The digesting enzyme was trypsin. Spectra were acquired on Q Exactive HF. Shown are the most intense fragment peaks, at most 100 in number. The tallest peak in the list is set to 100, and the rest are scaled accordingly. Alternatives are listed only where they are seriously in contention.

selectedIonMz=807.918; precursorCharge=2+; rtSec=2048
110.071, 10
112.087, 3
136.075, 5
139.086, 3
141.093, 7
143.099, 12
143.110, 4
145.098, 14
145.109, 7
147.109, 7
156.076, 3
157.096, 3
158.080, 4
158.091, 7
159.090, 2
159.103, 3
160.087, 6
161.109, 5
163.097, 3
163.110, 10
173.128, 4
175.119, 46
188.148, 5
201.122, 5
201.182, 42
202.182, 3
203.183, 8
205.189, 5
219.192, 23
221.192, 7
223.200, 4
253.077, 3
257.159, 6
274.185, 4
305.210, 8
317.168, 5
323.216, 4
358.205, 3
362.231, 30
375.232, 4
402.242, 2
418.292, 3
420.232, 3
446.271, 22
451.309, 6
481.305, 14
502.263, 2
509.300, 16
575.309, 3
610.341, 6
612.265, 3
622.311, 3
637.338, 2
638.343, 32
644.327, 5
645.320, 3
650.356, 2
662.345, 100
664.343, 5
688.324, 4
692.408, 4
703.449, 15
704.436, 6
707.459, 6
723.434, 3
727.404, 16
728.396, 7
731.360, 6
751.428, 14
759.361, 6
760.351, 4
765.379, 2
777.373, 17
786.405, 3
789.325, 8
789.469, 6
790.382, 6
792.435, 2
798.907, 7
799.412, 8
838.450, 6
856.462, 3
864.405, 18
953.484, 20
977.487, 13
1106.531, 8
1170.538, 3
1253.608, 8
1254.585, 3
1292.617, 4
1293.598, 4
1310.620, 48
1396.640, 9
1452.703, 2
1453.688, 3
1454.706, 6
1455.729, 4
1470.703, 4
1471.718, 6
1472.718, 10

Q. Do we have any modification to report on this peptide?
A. Yes. On the peptide: an iTRAQ 8-plex tag on the N-terminus and deamidation on N6.

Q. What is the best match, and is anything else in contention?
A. [iTRAQ8plex]-GFEISN[Deamidated]SEATVR
Assignment confidence: confident
Alternatives: nothing close

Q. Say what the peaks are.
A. 112.087: imm R-NH3 | 158.091: y1-NH3 | 173.128: int. IS-CO | 175.119: y1 | 201.122: int. IS | 257.159: y2-NH3 | 274.185: y2 | 305.210: whole tag | 358.205: y3-NH3 | 362.231: b1 | 375.232: y3 | 446.271: y4 | 481.305: a2 | 509.300: b2 | 575.309: y5 | 610.341: a3 | 638.343: b3 | 644.327: y6-H2O | 645.320: y6-NH3 | 662.345: y6 | 723.434: a4 | 751.428: b4 | 759.361: y7-H2O | 760.351: y7-NH3 | 777.373: y7 | 798.907: prec-H2O(2+) | 799.412: prec-NH3(2+) | 838.450: b5 | 864.405: y8 | 953.484: b6 | 977.487: y9 | 1106.531: y10 | 1253.608: y11

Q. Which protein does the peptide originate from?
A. Interleukin-2 enhancer binding factor 2 long isoform 2 (A0A7S8WKT4), residues 175 to 186; it is shared, with other genes numbering 5.

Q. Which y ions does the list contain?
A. y1, y2, y3, y4, y5, y6, y7, y8, y9, y10 and y11.